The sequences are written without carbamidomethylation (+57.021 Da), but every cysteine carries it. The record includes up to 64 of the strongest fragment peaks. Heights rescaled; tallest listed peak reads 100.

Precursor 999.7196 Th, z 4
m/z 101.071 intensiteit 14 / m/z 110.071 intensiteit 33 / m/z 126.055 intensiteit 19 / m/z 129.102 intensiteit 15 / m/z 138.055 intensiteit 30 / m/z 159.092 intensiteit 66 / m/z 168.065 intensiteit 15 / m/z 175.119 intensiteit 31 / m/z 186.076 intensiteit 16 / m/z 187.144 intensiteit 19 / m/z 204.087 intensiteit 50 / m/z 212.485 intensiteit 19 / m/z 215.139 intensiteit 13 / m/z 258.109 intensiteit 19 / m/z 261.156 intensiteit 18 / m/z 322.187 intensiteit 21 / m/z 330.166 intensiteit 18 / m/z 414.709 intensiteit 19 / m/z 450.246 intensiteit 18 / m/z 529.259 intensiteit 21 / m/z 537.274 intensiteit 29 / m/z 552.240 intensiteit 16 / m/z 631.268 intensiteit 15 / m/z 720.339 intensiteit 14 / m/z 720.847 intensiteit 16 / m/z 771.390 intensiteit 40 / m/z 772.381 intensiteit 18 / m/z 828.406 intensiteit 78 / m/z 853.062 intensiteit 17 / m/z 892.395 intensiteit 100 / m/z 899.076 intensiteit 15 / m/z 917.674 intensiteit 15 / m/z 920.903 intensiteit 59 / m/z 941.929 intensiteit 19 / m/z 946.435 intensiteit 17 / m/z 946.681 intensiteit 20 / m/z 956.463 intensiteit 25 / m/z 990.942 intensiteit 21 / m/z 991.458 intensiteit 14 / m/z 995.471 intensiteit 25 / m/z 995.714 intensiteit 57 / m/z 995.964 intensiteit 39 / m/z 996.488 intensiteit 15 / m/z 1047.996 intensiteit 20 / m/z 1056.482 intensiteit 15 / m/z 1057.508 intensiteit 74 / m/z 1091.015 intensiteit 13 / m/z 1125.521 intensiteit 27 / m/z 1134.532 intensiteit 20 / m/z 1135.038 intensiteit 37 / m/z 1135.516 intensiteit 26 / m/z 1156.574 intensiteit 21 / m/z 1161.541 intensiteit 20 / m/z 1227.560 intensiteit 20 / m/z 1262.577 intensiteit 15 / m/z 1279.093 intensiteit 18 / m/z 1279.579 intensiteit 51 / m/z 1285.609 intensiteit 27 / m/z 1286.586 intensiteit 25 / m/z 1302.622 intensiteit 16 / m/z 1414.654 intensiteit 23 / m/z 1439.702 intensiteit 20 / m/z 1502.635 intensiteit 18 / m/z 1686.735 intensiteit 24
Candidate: TLDWDKQGSTAVHPQEATQSSWQEEVTQGPHSFQR (0.99)
Mods: none | Elemental formula: C172H255N51O60 | Precursor error: +0.6 ppm | Explained intensity: 60% | Source protein: Ankyrin-1 (Ank1, Q02357) | Residues: 1689-1723 | Organism: Mus musculus | Measured neutral mass: 3994.849 Da | Residues the ladder does not order: T1-L2, W4-D5, K6-V12, P14-S20, P30-H31, F33-Q34
Fragment annotation: 101.071 -> imm(Q) | 110.071 -> imm(H) | 159.092 -> imm(W) | 175.119 -> y1 | 187.144 -> a2 | 215.139 -> b2 | 258.109 -> internal QE | 330.166 -> b3 | 414.709 -> y7^2+ | 450.246 -> y3 | 529.259 -> y9^2+ | 537.274 -> y4 | 631.268 -> b5 | 720.339 -> b13^2+ | 720.847 -> b13^2+ 13C | 771.390 -> y6 | 772.381 -> y6 13C | 828.406 -> y7 | 853.062 -> y22^3+ | 956.463 -> y8 | 995.471 -> prec-17^4+ | 995.714 -> prec-17^4+ 13C | 995.964 -> prec-17^4+ 13C2 | 1057.508 -> y9 | 1091.015 -> b20^2+ | 1125.521 -> b21-18^2+ | 1134.532 -> b21^2+ | 1135.038 -> b21^2+ 13C | 1156.574 -> y10 | 1227.560 -> b22^2+ | 1279.093 -> y22^2+ | 1279.579 -> y22^2+ 13C | 1285.609 -> y11 | 1302.622 -> b12 | 1414.654 -> y12 | 1439.702 -> b13

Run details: The study's record names Mus musculus and Rattus norvegicus. Experimental condition: material: brain membrane fraction; treatment: none (input membranes); method: Q Exactive HF-X, HCD top25. The proteins had been digested by trypsin. Fragmentation method: HCD.